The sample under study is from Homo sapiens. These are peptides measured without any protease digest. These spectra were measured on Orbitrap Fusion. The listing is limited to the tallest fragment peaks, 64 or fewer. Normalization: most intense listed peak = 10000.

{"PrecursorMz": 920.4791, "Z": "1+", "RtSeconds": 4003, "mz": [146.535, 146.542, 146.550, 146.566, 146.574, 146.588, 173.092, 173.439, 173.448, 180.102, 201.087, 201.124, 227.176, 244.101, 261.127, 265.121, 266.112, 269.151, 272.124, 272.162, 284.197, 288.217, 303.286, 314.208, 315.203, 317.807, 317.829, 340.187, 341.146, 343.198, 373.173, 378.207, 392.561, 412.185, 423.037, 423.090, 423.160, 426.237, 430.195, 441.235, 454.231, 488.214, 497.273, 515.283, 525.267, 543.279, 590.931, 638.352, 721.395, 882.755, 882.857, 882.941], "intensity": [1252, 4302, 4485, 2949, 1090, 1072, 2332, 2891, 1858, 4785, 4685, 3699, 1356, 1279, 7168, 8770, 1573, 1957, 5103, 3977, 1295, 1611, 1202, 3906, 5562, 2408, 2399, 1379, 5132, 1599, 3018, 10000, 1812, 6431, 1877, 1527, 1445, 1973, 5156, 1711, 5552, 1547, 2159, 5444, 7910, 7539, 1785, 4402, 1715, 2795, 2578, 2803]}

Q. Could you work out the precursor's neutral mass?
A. The neutral mass is 919.472 Da, from (m/z − 1.00728) × 1.

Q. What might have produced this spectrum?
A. AEATGILM(ox)V - high, 99%

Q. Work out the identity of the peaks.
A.
| m/z | ion |
|---|---|
| 265.12 | y2 |
| 378.21 | y3 |
| 201.09 | b2 |
| 272.12 | b3 |
| 373.17 | b4 |
| 430.20 | b5 |
| 543.28 | b6 |
| 201.12 | y2-CH4SO |
| 314.21 | y3-CH4SO |
| 412.19 | b5-H2O |
| 525.27 | b6-H2O |
| 638.35 | b7-H2O |
| 173.09 | a2 |
| 515.28 | a6 |
| 272.16 | int. TGI |
| 284.20 | int. GIL |
| 343.20 | int. ATGI |

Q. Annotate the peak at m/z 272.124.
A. The signal at m/z 272.124 corresponds to b3, namely the first 3 residues (AEA), charge 1+.

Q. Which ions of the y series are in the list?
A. y2 and y3.

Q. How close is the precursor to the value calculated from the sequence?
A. +3.6 ppm, based on a calculated m/z of 920.4757.

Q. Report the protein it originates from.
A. Cell adhesion molecule DSCAML1 (DSCAML1, Q8TD84), residues 303 to 311.